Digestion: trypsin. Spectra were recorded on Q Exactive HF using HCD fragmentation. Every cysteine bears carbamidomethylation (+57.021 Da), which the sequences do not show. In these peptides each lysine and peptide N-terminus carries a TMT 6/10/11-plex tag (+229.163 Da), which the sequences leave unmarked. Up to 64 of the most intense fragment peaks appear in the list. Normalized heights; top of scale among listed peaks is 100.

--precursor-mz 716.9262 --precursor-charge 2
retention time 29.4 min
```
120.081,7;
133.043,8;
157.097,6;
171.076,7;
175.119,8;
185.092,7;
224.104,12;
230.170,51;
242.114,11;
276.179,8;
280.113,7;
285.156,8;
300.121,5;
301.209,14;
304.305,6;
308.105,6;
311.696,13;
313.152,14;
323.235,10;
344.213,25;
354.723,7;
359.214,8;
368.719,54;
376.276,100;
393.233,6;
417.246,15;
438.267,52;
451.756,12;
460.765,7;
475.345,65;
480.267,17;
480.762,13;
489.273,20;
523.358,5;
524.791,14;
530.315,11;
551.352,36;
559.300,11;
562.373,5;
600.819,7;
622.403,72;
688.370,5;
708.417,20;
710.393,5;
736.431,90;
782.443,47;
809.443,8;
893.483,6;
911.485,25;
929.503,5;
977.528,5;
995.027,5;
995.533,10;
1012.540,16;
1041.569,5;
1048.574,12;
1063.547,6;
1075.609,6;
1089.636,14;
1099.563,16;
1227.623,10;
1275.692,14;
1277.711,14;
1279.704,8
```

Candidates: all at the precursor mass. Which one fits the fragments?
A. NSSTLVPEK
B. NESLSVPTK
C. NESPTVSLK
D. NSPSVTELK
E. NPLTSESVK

Answer: E
Matched b and y ions: 3 for A, 3 for B, 3 for C, 3 for D and 5 for E.

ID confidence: probable
Ion assignments:
m/z 230.170: cleaved tag
m/z 344.213: b1
m/z 376.276: y1
m/z 475.345: y2
m/z 562.373: y3
m/z 708.417: precursor-NH3++
m/z 1089.636: y8
Apparently also in the isolation window: AHIANPSGASTECFVK [z=3] - b2 438.267, b3 551.352, b5 736.431, y4 782.443, y5 911.485, y6 1012.540, b9 1048.574, y7 1099.563, y9 1227.623